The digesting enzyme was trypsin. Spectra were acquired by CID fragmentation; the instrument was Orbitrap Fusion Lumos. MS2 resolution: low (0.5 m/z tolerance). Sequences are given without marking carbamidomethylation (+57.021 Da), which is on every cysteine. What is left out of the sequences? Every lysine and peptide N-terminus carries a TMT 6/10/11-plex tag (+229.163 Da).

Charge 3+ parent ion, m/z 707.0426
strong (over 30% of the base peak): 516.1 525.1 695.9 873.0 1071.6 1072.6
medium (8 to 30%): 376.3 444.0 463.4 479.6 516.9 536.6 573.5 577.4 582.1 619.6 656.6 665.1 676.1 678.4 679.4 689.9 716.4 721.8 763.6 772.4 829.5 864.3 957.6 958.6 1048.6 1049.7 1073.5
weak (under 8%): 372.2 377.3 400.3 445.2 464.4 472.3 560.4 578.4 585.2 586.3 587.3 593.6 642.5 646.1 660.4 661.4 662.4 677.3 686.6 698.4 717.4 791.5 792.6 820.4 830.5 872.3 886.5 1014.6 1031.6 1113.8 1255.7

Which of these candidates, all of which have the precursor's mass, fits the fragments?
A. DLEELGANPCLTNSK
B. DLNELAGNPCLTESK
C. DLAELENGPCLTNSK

Candidate A: DLEELGANPCLTNSK. b and y ions matched to peaks: 15 for A, 2 for B and 9 for C.

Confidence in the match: confident
Interpreted peaks:
376.3: y1
377.3: y1 13C
463.4: y2
464.4: y2 13C
479.6: b7²⁺
525.1: y7²⁺
536.6: b8²⁺
560.4: y3-NH3
577.4: y3
578.4: y3 13C
582.1: y8²⁺
646.1: y10²⁺
660.4: y4-H2O
661.4: y4-NH3
662.4: y4-NH3 13C
665.1: b10²⁺
678.4: y4
679.4: y4 13C
698.4: b4-H2O
716.4: b4
717.4: b4 13C
721.8: b11²⁺
791.5: y5
792.6: y5 13C
829.5: b5
830.5: b5 13C
886.5: b6
957.6: b7
1031.6: y7-NH3
1048.6: y7
1071.6: b8